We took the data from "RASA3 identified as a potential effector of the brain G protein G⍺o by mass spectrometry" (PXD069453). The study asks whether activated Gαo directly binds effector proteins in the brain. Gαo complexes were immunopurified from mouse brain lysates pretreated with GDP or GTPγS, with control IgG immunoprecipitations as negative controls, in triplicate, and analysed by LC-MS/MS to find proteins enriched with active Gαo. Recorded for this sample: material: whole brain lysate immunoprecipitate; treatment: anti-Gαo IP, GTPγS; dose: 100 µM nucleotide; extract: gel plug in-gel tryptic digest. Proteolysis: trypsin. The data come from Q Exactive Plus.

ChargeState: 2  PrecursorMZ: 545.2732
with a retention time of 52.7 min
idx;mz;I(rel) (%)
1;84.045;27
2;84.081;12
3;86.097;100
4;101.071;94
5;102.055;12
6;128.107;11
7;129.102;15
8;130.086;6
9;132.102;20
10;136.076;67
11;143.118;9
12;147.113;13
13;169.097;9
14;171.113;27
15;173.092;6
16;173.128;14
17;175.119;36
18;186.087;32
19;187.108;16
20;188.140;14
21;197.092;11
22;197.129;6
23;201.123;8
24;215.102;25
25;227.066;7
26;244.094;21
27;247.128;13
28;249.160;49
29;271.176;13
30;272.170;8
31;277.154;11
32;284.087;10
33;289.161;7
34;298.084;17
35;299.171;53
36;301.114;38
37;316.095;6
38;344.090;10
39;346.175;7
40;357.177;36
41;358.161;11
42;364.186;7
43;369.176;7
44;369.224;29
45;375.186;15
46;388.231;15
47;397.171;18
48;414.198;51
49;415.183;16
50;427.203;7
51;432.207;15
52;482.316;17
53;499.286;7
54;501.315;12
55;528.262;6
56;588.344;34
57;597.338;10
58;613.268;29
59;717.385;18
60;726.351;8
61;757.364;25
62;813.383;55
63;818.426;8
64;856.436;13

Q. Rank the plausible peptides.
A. {"YLSLGEHDR": 0.90}

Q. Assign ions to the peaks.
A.
  175.119 y1 +R
  427.203 y3 +HD
  613.268 y5 +GE
  726.351 y6 +L
  813.383 y7 +S
  277.154 b2 +YL
  364.186 b3 +S
  346.175 b3-H2O
  249.160 a2
  84.045 Imm-E-H2O
  86.097 Imm-L/I
  102.055 Imm-E
  136.076 Imm-Y

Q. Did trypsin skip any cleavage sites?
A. Count: 0.